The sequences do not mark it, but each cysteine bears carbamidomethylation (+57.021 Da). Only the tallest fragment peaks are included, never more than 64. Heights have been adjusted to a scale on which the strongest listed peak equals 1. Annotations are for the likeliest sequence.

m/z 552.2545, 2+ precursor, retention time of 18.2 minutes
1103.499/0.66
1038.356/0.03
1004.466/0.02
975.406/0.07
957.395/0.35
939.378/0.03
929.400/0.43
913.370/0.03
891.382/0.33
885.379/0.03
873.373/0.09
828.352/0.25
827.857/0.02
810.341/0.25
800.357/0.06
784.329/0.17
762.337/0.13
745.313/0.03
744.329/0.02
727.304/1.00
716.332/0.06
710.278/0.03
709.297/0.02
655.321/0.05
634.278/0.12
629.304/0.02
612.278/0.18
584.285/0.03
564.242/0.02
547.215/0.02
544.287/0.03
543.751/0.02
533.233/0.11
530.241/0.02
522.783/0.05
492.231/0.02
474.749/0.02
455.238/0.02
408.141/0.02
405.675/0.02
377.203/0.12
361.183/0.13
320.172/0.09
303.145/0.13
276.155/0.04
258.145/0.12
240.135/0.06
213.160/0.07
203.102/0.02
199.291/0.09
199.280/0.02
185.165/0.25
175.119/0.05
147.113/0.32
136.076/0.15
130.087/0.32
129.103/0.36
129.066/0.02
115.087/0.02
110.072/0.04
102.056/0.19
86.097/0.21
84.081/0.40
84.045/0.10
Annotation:
147.113 → y1
276.155 → y2
377.203 → y3
492.231 → y4
784.329 → y6
320.172 → b2
612.278 → b4
727.304 → b5
828.352 → b6
957.395 → b7
129.103 → y1-H2O
130.087 → y1-NH3
258.145 → y2-H2O
303.145 → b2-NH3
709.297 → b5-H2O
710.278 → b5-NH3
810.341 → b6-H2O
405.675 → b6-H2O++
939.378 → b7-H2O
455.238 → a3
584.285 → a4
800.357 → a6
929.400 → a7
1103.499 → parent
408.141 → int. YED
564.242 → int. RYED
84.045 → immonium E-H2O
84.081 → immonium K-NH3
102.056 → immonium E
136.076 → immonium Y
Candidate peptides:
#1 YRYEDTEK: 99%
Modifications: none
Matched intensity: 72%
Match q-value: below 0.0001
Protein: Dipeptidase (TPHV1_60001, A0A0B7GWY2)
Order not shown by the fragments: Y1-R2, Y3-E4

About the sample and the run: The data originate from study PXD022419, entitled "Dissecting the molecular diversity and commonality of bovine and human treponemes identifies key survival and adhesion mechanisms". The sample: organism: Treponema phagedenis; material: cell pellet. Peptides were produced with trypsin as the protease. Spectra from Q Exactive.